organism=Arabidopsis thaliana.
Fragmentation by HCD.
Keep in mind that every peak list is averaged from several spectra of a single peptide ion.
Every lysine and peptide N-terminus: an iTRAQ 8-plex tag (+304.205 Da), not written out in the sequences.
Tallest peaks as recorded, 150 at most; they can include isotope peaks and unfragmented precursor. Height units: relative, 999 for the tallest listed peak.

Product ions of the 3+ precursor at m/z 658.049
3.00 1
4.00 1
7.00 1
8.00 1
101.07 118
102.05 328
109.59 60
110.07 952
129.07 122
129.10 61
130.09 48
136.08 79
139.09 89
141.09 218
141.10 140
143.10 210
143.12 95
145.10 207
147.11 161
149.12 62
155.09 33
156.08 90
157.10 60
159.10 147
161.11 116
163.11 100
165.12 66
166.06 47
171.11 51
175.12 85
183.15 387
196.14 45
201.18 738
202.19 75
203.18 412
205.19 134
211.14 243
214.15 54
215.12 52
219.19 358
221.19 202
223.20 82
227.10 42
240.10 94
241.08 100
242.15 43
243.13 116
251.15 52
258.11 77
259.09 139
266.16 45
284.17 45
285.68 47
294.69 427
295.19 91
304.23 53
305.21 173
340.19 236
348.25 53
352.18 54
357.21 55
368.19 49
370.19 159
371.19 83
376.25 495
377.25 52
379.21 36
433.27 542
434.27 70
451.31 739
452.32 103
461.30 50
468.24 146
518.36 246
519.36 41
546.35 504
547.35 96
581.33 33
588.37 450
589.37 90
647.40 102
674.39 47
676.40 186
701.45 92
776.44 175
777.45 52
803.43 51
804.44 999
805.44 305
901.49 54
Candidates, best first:
* AGLEEPLEQIHK (confidence 99%)
PTMs: only the fixed ones; Formula: C74[13C]14H146N22[15N]2O26; Cleavages seen: 8 of 11; Organism: Arabidopsis thaliana; Stretches of unproven order: L7-Q9
Peak annotations: 451.31 (y1), 588.37 (y2), 294.69 (y2++), 701.45 (y3), 376.25 (b1), 433.27 (b2), 546.35 (b3), 804.44 (b5), 901.49 (b6), 348.25 (a1), 518.36 (a3), 776.44 (a5), 143.12 (int. GL-CO), 171.11 (int. GL), 183.15 (int. PL-CO), 211.14 (int. PL), 214.15 (int. QI-CO), 227.10 (int. EP), 240.10 (int. EQ-H2O), 241.08 (int. EE-H2O), 242.15 (int. QI), 243.13 (int. LE), 251.15 (int. IH), 258.11 (int. EQ), 259.09 (int. EE), 340.19 (int. EPL), 371.19 (int. LEQ), 379.21 (int. QIH), 468.24 (int. PLEQ), 581.33 (int. PLEQI), 101.07 (Q immonium), 102.05 (E immonium), 110.07 (H immonium), 305.21 (cleaved tag), 295.19 (y2++ isotope), 377.25 (b1 isotope), 434.27 (b2 isotope), 452.32 (y1 isotope), 519.36 (a3 isotope), 547.35 (b3 isotope), 589.37 (y2 isotope), 777.45 (a5 isotope), 805.44 (b5 isotope)